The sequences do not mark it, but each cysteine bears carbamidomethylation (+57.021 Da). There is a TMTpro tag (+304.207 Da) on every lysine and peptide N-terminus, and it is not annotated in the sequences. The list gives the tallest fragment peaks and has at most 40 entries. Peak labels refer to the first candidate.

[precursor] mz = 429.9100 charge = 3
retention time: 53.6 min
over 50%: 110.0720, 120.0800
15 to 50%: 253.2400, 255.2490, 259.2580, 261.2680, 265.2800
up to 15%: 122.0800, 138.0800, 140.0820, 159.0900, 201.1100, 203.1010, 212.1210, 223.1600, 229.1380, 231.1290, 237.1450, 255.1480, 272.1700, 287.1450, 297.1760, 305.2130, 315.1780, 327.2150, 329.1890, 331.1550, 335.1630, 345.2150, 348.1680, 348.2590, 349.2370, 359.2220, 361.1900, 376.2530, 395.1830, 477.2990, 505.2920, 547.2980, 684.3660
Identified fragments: 272.1700 [y2], 547.2980 [y4], 684.3660 [y5], 376.2530 [b1], 505.2920 [b2], 255.1480 [y2-NH3], 348.2590 [a1], 477.2990 [a2], 110.0720 [immonium H], 120.0800 [immonium F], 305.2130 [intact tag]
Likeliest peptide: AEVHFQPR 0.95
Mods: only the fixed ones | Mass error: +2.0 ppm | Share of listed intensity explained: 40% | Backbone bonds with an ion: 5 of 7

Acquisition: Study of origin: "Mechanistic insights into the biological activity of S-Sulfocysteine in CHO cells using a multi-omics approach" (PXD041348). The sample analysed here came from Cricetulus griseus. Sample conditions: run type: fraction series; strain: CHO-K1 GS; material: cells; extract: tryptic peptides, high pH reversed-phase fraction; fraction: fraction 2. Enzymatic digestion was performed using trypsin. Instrument | timsTOF Pro.